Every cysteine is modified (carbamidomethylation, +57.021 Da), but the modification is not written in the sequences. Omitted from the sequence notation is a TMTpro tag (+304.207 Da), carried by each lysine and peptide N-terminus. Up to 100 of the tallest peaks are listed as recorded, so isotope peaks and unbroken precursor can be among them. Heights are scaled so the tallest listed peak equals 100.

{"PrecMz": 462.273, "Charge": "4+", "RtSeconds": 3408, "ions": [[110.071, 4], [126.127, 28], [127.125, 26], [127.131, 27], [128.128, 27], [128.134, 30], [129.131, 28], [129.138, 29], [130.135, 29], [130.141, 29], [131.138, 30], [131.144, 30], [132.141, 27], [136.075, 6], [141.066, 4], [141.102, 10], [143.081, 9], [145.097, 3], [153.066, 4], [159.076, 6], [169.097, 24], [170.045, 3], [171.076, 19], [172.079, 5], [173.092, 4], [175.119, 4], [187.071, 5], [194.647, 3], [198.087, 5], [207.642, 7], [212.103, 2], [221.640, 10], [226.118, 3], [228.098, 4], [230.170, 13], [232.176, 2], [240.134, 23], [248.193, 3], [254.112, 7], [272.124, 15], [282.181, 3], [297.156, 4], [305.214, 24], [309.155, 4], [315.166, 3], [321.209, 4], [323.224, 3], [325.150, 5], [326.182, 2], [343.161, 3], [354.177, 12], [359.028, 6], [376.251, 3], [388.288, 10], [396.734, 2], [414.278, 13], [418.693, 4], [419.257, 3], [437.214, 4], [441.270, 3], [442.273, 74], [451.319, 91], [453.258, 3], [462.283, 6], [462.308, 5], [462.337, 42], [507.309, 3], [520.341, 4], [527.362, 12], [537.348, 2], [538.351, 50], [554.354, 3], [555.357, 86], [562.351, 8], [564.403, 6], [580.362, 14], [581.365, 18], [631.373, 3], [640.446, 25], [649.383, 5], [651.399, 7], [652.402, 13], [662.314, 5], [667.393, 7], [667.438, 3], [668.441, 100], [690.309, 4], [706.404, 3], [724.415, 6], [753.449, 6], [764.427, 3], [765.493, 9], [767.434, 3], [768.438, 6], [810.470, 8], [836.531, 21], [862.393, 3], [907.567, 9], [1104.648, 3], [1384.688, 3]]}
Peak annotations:
451.319	y1 +K
538.351	y2 +S
667.393	y3 +E
724.415	y4 +G
442.273	b1 +H
221.640	b1++
555.357	b2 +L
668.441	b3 +I
765.493	b4 +P
836.531	b5 +A
907.567	b6 +A
520.341	y2-H2O
649.383	y3-H2O
706.404	y4-H2O
537.348	b2-H2O
1104.648	b8-H2O
414.278	a1
527.362	a2
640.446	a3
141.066	internal-TG-H2O
141.102	internal-PA-CO
143.081	internal-AA
159.076	internal-TG
169.097	internal-PA
187.071	internal-GE
240.134	internal-PAA
282.181	internal-IPA
354.177	internal-PAAN
110.071	immonium H
305.214	tag ion
126.127	reporter ion
127.125	reporter ion
127.131	reporter ion
128.128	reporter ion
128.134	reporter ion
129.131	reporter ion
129.138	reporter ion
130.135	reporter ion
130.141	reporter ion
131.138	reporter ion
131.144	reporter ion
132.141	reporter ion
Best hit: HLIPAANTGESK
Match confidence: 0.99
PTMs: only the fixed ones | Molecular formula: C69[13C]14H138N18[15N]4O24 | Calculated mass: 1845.0605 Da | Bond coverage: 10 of 11 | Source protein: 14-3-3 protein epsilon (Ywhae, P62259) | Protein positions: 107-118 | Residues whose order the peaks leave open: N7-T8

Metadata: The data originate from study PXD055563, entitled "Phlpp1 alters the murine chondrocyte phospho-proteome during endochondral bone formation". The sample originates from Mus musculus. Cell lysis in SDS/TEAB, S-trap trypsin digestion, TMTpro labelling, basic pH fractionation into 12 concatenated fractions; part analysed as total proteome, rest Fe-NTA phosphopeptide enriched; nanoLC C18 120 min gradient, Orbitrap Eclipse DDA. Recorded for this sample: material: chondrocytes; extract: total protein (unenriched); fraction: 10. Proteins were cut into peptides with trypsin.